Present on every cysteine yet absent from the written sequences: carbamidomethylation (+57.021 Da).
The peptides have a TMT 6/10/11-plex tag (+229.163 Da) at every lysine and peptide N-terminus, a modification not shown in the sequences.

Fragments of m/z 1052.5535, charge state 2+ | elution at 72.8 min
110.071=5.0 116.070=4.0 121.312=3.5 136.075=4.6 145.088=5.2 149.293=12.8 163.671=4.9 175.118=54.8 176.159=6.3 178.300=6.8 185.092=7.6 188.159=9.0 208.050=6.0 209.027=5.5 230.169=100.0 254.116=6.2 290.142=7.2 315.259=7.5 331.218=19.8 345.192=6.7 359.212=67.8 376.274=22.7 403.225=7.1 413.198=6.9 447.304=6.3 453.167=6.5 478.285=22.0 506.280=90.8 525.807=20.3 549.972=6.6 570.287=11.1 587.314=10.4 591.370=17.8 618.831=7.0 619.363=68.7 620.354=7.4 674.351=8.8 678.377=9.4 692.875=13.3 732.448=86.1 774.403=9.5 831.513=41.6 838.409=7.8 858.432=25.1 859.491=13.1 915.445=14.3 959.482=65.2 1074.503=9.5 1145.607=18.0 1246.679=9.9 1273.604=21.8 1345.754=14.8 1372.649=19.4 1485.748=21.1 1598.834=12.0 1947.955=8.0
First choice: EFILVQADTPSSPSIDR
Assignment confidence: good, 90%
Calculated mass: 2103.1051 Da
Precursor mass error: -6.0 ppm
Matched intensity: 74%
Bonds covered: 13 of 16
Protein: Neural cell adhesion molecule 1 (Ncam1, P13595)
Location: 492-508
Organism: Mus musculus
Residues the ladder does not order: Q6-A7, P10-S11, P13-S14
Fragment assignments:
ion	m/z
y1	175.118
internal PS	185.092
cleaved tag	230.169
y2	290.142
a1	331.218
b1	359.212
y3	403.225
a2	478.285
b2	506.280
y5-NH3	570.287
y5	587.314
a3	591.370
b3	619.363
y6	674.351
b4	732.448
b5	831.513
y8	858.432
y9	959.482
y10	1074.503
b9	1246.679
y12	1273.604
y13	1372.649
y14	1485.748
y15	1598.834

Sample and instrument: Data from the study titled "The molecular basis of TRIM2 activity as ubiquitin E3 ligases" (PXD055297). The study covers Homo sapiens and Mus musculus. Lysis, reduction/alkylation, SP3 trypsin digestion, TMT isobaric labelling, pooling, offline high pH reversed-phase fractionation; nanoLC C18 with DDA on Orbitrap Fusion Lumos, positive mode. Conditions of this sample: method: TMT isobaric labelling, high pH reversed-phase fractionation, nanoLC-MS/MS DDA; fraction: fraction 11. The peptides come from proteins digested with trypsin. Fragmentation used: HCD.